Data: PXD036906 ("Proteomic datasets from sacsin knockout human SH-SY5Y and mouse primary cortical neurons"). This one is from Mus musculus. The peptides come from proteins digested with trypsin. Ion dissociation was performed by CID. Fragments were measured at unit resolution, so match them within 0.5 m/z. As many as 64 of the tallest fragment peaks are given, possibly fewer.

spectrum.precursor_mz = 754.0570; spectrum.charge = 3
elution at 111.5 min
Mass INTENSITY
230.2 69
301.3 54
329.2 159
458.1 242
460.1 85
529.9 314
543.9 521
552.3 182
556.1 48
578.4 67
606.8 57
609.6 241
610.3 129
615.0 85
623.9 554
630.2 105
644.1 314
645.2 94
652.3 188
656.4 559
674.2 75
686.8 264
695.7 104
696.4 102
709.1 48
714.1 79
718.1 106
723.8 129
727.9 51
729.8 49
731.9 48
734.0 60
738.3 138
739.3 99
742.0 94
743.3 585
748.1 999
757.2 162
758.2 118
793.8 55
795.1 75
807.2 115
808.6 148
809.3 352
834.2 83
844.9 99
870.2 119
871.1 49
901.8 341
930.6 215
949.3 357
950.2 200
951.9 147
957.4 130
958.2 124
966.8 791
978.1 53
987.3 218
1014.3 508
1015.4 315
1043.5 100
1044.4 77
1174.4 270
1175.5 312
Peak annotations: y4 458.1 | y5 +W 644.1 | y6 +L 757.2 | y7 +L 870.2 | y8 +S 957.4 | y9 +G 1014.3 | y10 +C(cam) 1174.4 | y11++ +H 656.4 | y13++ +C(cam)D 793.8 | y16++ +PTF 966.8 | b1 +(tmt)-V 329.2 | b4 +PTF 674.2 | b5 +C(cam) 834.2 | b6 +D 949.3 | b7++ +H 543.9 | b8++ +C(cam) 623.9 | b9++ +G 652.3 | b10++ +S 695.7 | b12++ +LL 809.3 | b13++ +W 901.8 | b14++ +G 930.6 | b15++ +L 987.3 | b16++ +L 1043.5 | b10-H2O++ 686.8 | b11-H2O++ 743.3 | p-H2O+++ 748.1 | y5 13C 645.2 | y7 13C 871.1 | b6 13C 950.2 | y9 13C 1015.4
Proposed sequence: (tmt)-VPTFC(cam)DHC(cam)GSLLWGLLR (firm, 99%)
Modifications: a TMT 6/10/11-plex tag on the N-terminus, carbamidomethylation on C5 and carbamidomethylation on C8
Matched intensity: 71%
Bonds covered: 14 of 16
Species: Mus musculus
Observed mass: 2259.149 Da
Residues the ladder does not order: P2-F4